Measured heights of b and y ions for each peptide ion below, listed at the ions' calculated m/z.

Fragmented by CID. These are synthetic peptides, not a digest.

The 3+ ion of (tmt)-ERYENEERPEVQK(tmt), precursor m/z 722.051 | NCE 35
359.213 4 b1
366.726 1 y4(2+)
376.276 10 y1
404.214 2 b4(2+)
415.253 5 y5(2+)
461.235 2 b5(2+)
493.303 35 y6(2+)
504.334 10 y2
515.314 4 b2
525.756 5 b6(2+)
557.825 100 y7(2+)
590.278 7 b7(2+)
603.403 24 y3
622.346 4 y8(2+)
668.328 65 b8(2+)
678.377 10 b3
679.367 40 y9(2+)
732.445 2 y4
743.889 3 y10(2+)
781.376 24 b10(2+)
807.420 14 b4
825.420 11 y11(2+)
829.498 46 y5
830.910 22 b11(2+)
894.939 13 b12(2+)
903.471 16 y12(2+)
921.463 7 b5
985.599 1 y6
1050.505 41 b6
1114.642 1 y7
1179.548 9 b7

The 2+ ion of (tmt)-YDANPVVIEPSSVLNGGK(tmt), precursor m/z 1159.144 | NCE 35
376.276 3 y1
393.234 3 b1
433.297 2 y2
490.319 9 y3
508.260 29 b2
579.298 13 b3
604.362 9 y4
665.382 8 y11(2+)
693.341 57 b4
717.446 11 y5
790.393 11 b5
816.514 5 y6
889.462 42 b6
903.546 5 y7
988.530 63 b7
990.578 6 y8
1087.631 100 y9
1101.614 49 b8
1216.673 48 y10
1230.657 55 b9
1327.710 1 b10
1329.758 52 y11
1414.742 1 b11
1428.826 29 y12
1527.894 4 y13
1600.842 2 b13
1624.947 39 y14
1713.926 3 b14
1738.990 7 y15
1810.027 11 y16
1827.969 3 b15
1925.054 2 y17
1942.012 1 b17

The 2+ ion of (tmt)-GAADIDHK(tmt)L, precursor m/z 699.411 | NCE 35
287.192 3 b1
358.229 5 b2
427.768 2 y5(2+)
429.266 5 b3
455.235 1 b7(2+)
485.282 27 y6(2+)
489.360 11 y2
520.801 2 y7(2+)
544.293 50 b4
556.319 2 y8(2+)
626.419 100 y3
633.864 54 b8(2+)
657.377 12 b5
741.446 6 y4
772.404 97 b6
854.530 26 y5
909.463 6 b7
969.557 5 y6
1040.594 4 y7
1111.631 3 y8

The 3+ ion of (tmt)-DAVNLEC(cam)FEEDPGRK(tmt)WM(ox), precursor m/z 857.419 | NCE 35
345.197 4 b1
510.287 100 y6(2+)
515.303 4 b3
629.346 8 b4
742.430 8 b5
871.472 12 b6
1019.566 8 y6
1031.503 4 b7
1113.530 8 y16(2+)
1307.614 8 b9
1436.656 8 b10
1551.683 92 b11

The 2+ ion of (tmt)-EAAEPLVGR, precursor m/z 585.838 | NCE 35
175.119 2 y1
232.140 2 y2
331.209 11 y3
359.213 18 b1
430.250 12 b2
501.287 20 b3
541.346 100 y5
630.330 97 b4
670.388 5 y6
727.382 3 b5
741.425 12 y7
812.462 34 y8
840.466 24 b6
939.535 14 b7
996.556 9 b8

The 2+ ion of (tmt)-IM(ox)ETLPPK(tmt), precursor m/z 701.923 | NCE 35
343.254 11 b1
376.276 33 y1
473.328 10 y2
490.290 4 b2
570.381 100 y3
619.332 8 b3
683.465 14 y4
720.380 14 b4
784.513 11 y5
833.464 52 b5
913.556 6 y6
930.517 2 b6
1060.591 8 y7

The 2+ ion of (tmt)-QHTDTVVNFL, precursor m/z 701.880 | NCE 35
279.170 4 y2
358.229 1 b1
393.213 5 y3
406.709 6 b5(2+)
456.243 21 b6(2+)
492.282 8 y4
495.288 3 b2
505.777 29 b7(2+)
562.799 90 b8(2+)
591.350 1 y5
596.335 2 b3
636.333 100 b9(2+)
692.398 7 y6
711.362 5 b4
812.410 5 b5
911.478 26 b6
1010.547 36 b7
1124.590 4 b8

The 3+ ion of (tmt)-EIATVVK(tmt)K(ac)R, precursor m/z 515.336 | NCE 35
173.116 1 y2(2+)
175.119 14 y1
345.224 4 y2
351.745 2 y3(2+)
359.213 17 b1
401.279 9 y4(2+)
450.813 6 y5(2+)
472.297 15 b2
501.337 50 y6(2+)
536.856 17 y7(2+)
543.334 10 b3
593.398 49 y8(2+)
600.392 46 b7(2+)
644.382 23 b4
685.445 100 b8(2+)
702.482 4 y3
743.450 17 b5
801.551 6 y4
842.518 5 b6
900.619 2 y5
1001.667 2 y6
1072.704 1 y7

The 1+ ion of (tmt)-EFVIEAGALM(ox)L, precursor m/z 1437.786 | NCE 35
506.281 30 b2
605.350 53 b3
718.434 50 b4
720.360 3 y7
847.476 73 b5
918.513 67 b6
975.535 50 b7
1046.572 100 b8
1159.656 87 b9
1306.691 20 b10

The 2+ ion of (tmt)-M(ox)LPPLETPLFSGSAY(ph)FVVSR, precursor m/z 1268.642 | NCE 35
377.206 4 b1
490.290 16 b2
587.342 2 b3
607.356 2 y5
650.292 2 y11(2+)
706.834 1 y12(2+)
797.479 4 b5
850.386 2 y6
921.423 3 y7
926.522 14 b6
975.474 5 y17(2+)
1008.455 4 y8
1024.000 13 y18(2+)
1027.570 15 b7
1065.476 7 y9
1080.542 7 y19(2+)
1124.622 1 b8
1152.509 10 y10
1237.706 100 b9
1299.577 7 y11
1384.775 7 b10
1412.661 6 y12
1471.807 3 b11
1509.714 21 y13
1528.828 2 b12
1610.761 13 y14
1615.860 1 b13
1686.897 2 b14
1739.804 1 y15
1852.888 3 y16
1949.941 8 y17

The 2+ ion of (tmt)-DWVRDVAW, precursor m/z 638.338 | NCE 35
205.097 4 y1
276.134 4 y2
345.197 27 b1
393.727 12 b4(2+)
451.240 100 b5(2+)
466.243 2 y7(2+)
500.774 23 b6(2+)
531.276 9 b2
536.293 60 b7(2+)
630.345 12 b3
646.331 3 y5
745.399 8 y6
786.446 1 b4
901.473 3 b5
931.478 35 y7
1000.541 3 b6
1071.578 6 b7

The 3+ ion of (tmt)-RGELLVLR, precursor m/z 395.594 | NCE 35
175.119 26 y1
193.639 7 b1(2+)
222.150 5 b2(2+)
250.681 3 y4(2+)
286.671 44 b3(2+)
288.203 19 y2
343.213 15 b4(2+)
371.745 3 y6(2+)
387.271 40 y3
399.755 9 b5(2+)
400.255 12 y7(2+)
449.290 100 b6(2+)
500.355 25 y4
505.832 29 b7(2+)
572.335 1 b3
613.440 15 y5
685.419 2 b4
742.482 2 y6
798.503 4 b5
799.504 5 y7
897.572 6 b6

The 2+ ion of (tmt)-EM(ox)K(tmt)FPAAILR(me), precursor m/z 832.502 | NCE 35
302.219 3 y2
359.213 14 b1
415.303 6 y3
486.340 7 y4
506.248 2 b2
557.377 10 y5
579.882 13 y8(2+)
589.836 5 b6(2+)
625.354 42 b7(2+)
653.399 68 y9(2+)
654.430 48 y6
681.896 82 b8(2+)
738.438 100 b9(2+)
863.506 11 b3
1010.575 33 b4
1158.756 12 y8
1178.664 6 b6
1249.702 9 b7
1305.791 9 y9
1362.786 16 b8
1475.870 33 b9

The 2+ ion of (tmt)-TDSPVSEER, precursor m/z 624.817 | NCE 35
175.119 2 y1
304.162 55 y2
331.218 6 b1
402.198 3 y7(2+)
433.204 2 y3
446.245 96 b2
520.236 3 y4
533.277 17 b3
630.330 2 b4
716.357 12 y6
729.398 28 b5
803.389 100 y7
816.430 11 b6
918.416 12 y8
945.473 66 b7
1074.515 28 b8